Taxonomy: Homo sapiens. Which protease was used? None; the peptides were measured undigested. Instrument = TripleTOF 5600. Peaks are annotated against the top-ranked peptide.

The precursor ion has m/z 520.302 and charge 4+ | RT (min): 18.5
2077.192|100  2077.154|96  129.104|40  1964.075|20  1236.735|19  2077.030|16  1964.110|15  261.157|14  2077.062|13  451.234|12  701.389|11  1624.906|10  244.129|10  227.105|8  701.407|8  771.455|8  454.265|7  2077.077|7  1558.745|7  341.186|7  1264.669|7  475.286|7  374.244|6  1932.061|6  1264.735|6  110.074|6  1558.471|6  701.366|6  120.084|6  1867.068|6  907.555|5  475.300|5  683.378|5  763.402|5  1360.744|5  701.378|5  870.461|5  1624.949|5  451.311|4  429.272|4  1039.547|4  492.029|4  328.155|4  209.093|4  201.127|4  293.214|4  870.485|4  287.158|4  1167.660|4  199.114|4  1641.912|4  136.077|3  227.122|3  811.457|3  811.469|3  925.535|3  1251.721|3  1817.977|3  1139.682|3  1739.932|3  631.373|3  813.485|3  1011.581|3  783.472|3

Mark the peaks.
261.16 y2; 374.24 y3; 475.29 y4; 701.38 y6; 631.37 y10(2+); 1624.91 y13; 1739.93 y14; 870.46 y14(2+); 492.03 y16(4+); 454.27 b4; 1264.74 b10; 1817.98 b15; 1932.06 b16; 129.10 y1-H2O; 244.13 y2-NH3; 683.38 y6-H2O; 925.54 y15-H2O(2+); 1360.74 b11-NH3; 136.08 immonium Y

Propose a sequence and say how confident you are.
LPKDISYKRYIPETLNK (confidence 0.99)